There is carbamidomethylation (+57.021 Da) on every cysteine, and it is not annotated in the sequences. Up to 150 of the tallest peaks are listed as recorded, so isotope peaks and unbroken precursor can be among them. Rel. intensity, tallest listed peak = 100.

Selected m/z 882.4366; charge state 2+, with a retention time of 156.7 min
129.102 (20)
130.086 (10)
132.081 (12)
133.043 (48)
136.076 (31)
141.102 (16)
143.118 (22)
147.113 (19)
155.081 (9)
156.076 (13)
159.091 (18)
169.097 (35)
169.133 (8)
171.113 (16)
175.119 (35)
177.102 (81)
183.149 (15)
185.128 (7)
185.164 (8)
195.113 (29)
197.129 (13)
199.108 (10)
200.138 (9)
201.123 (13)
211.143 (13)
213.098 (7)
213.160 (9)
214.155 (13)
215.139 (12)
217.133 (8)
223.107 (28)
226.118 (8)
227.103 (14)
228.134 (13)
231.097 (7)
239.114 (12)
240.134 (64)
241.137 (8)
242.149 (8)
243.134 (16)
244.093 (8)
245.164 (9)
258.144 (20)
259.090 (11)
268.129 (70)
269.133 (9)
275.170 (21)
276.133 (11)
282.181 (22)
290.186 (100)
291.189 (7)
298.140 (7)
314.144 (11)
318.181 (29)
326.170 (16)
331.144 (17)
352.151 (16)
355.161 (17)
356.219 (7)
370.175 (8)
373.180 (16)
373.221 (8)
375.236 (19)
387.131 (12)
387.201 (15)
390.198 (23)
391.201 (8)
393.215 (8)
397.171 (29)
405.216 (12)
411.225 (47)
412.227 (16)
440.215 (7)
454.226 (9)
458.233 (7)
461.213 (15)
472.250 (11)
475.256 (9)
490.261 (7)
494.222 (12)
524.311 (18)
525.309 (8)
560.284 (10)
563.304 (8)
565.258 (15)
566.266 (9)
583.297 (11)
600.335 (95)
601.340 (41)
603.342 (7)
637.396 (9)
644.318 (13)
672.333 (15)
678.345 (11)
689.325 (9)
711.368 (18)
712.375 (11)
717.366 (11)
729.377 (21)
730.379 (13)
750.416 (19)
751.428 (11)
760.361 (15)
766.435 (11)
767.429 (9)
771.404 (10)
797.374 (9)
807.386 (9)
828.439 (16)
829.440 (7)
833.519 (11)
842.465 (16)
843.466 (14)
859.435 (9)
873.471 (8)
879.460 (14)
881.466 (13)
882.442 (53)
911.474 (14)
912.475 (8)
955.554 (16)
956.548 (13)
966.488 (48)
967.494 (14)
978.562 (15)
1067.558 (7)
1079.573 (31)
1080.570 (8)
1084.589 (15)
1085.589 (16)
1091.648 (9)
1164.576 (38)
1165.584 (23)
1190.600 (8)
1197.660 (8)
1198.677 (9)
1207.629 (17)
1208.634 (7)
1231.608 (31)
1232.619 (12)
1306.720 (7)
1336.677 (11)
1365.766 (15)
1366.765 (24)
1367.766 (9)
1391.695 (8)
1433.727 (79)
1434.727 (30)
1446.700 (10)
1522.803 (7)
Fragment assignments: 133.043 (imm. C(cam)), 143.118 (a2), 171.113 (b2), 175.119 (y1), 331.144 (b3), 375.236 (y3), 472.250 (y4-H2O), 490.261 (y4), 603.342 (y5), 717.366 (y12++), 750.416 (y6), 797.374 (y13++), 879.460 (y7), 966.488 (y8), 967.494 (y8 iso1), 1079.573 (y9), 1080.570 (y9 iso1), 1190.600 (y10-NH3), 1207.629 (y10), 1208.634 (y10 iso1), 1336.677 (y11), 1433.727 (y12), 1434.727 (y12 iso1)
Best match: AVCPEQLSEFLDSLR 0.99
Molecular formula: C76H122N20O26S
Calculated monoisotopic mass: 1762.8560 Da
Mass error: +1.5 ppm
Bond coverage: 12 of 14
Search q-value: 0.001
Taxon: Mus musculus
Order not shown by the fragments: A1-V2, S13-L14

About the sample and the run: Sample organism: Mus musculus. The sample: genotype: wild type. Proteins were cut into peptides with trypsin. Spectra from Q Exactive Plus, fragmentation method HCD.